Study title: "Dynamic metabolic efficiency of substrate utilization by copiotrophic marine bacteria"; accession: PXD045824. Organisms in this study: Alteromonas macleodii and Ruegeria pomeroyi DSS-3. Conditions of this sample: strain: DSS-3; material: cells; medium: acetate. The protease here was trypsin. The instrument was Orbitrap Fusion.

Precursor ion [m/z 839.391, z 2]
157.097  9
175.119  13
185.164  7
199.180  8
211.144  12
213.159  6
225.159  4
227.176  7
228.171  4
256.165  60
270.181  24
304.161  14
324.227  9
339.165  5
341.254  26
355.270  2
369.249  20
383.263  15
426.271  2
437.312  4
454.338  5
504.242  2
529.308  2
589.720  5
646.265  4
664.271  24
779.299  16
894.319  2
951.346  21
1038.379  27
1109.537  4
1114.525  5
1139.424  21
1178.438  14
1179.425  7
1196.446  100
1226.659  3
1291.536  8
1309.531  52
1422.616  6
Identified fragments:
ion	m/z
y(1)	175.12
y(2)	304.16
y(4)	504.24
y(5)	664.27
y(6)	779.30
y(7)	894.32
y(8)	951.35
y(9)	1038.38
y(10)	1139.42
y(11)	1196.45
y(12)	1309.53
y(13)	1422.62
b(2)	157.10
b(3)	256.17
b(4)	369.25
y(5)-H2O	646.27
y(11)-H2O	1178.44
y(11)-NH3	1179.43
y(11)-H2O++	589.72
a(3)	228.17
a(4)	341.25
int VI-CO	185.16
int IL-CO	199.18
int VI	213.16
int IL	227.18
int GVI	270.18
int GVIL	383.26
Proposed sequence: VGVILGTSGDDC(cam)AEER, 99%
Monoisotopic mass: 1676.7676 Da; Backbone bonds with an ion: 13 of 15; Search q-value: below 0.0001; Taxon: Ruegeria pomeroyi; Order taken from the database: V1-G2, A13-E14